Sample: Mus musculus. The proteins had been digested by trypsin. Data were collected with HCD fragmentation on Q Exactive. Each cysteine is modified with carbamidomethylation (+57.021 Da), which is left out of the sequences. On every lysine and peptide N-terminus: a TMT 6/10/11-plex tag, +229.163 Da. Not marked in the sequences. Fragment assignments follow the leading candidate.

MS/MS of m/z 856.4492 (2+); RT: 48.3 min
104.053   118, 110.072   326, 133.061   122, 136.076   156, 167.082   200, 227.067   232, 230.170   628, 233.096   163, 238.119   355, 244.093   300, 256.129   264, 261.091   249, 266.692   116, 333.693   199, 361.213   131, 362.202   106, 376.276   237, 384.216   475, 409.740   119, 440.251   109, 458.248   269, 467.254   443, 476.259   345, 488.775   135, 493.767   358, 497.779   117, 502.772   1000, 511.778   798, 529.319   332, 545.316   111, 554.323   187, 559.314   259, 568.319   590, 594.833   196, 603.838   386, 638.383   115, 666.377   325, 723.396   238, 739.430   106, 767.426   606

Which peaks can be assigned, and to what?
133.061: y1 +N, 529.319: b3 +IGE, 666.377: b4 +H, 767.426: b5 +T, 476.259: b7^2 +PS, 511.778: b8^2 +A, 568.319: b9^2 +L, 603.838: b10^2 +A, 244.093: y2-H2O, 467.254: b7-H2O^2, 502.772: b8-H2O^2, 559.314: b9-H2O^2, 594.833: b10-H2O^2, 638.383: a4, 739.430: a5, 233.096: int(ME-CO), 238.119: int(PSA-H2O), 256.129: int(PSA), 261.091: int(ME), 440.251: int(PSALA), 104.053: immonium M, 110.072: immonium H, 230.170: whole tag

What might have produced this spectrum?
* IGEHTPSALAIMEN (0.99)

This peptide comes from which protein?
Fructose-bisphosphate aldolase A (Aldoa, P05064), residues 154 to 167.